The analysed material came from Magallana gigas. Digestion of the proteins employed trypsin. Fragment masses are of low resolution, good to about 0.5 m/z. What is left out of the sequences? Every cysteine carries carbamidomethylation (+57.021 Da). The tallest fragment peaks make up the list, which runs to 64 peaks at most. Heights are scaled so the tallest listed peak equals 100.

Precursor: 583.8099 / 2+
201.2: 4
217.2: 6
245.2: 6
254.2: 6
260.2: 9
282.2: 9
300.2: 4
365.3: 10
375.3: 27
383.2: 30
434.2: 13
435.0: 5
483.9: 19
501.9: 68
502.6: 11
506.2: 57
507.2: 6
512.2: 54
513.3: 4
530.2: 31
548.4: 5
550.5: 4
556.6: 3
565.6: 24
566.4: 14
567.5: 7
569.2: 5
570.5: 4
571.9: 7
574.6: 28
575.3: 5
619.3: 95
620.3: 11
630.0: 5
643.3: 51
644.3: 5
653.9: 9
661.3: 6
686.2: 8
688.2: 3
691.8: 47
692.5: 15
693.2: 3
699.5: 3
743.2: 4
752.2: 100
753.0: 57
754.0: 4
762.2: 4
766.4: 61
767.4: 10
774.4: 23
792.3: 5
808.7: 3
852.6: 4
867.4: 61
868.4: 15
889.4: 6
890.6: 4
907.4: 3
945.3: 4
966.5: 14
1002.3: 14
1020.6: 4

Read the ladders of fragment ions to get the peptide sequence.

The precursor at m/z 583.8099, charge 2+, has a neutral mass of 1165.605 Da.

From a start of water plus a proton (19.018), the y ions read from the C-terminal end:
y2 260.2: +241.2 = a gap that could be K/Q + L/I
y3 375.3: +115.1 = D
y4 506.2: +130.9 = M
y5 619.3: +113.1 = L/I
y6 766.4: +147.1 = F
y7 867.4: +101.0 = T
y8 966.5: +99.1 = V
From: last y ion; to: whole peptide (MH+); difference: 200.1 = a gap that could be A + E, or L/I + S, or T + V

With a proton (1.007) as the starting point, the b ladder from the N-terminus reads:
b2 201.2: +200.2 = a gap that could be A + E, or L/I + S, or T + V
b3 300.2: +99.0 = V
b5 548.4: +248.2 = a gap that could be F + T, or M(+15.99) + T
b6 661.3: +112.9 = L/I
b7 792.3: +131.0 = M
b8 907.4: +115.1 = D
Last b -> MH+ - H2O (whole peptide): 241.2 = a gap that could be K/Q + L/I

Combined: (200.2 Da)VTFLMD(241.2 Da). These steps give only the mass of each gap. Read L as L or I.

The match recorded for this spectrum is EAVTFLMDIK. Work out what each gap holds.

200.2 Da is EA, whose residues add up to 200.080.
241.2 Da is IK, whose residues add up to 241.179.
Peptide mass: 1165.605 Da (calculated).

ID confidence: very high
Peak annotations: 201.2 b2; 260.2 y2; 282.2 b3-H2O; 300.2 b3; 375.3 y3; 383.2 b4-H2O; 434.2 y7++; 483.9 y8++; 506.2 y4; 507.2 y4 isotope; 530.2 b5-H2O; 548.4 b5; 574.6 precursor-H2O++; 619.3 y5; 620.3 y5 isotope; 643.3 b6-H2O; 644.3 b6-H2O isotope; 661.3 b6; 766.4 y6; 767.4 y6 isotope; 774.4 b7-H2O; 792.3 b7; 867.4 y7; 868.4 y7 isotope; 889.4 b8-H2O; 890.6 b8-H2O isotope; 907.4 b8; 966.5 y8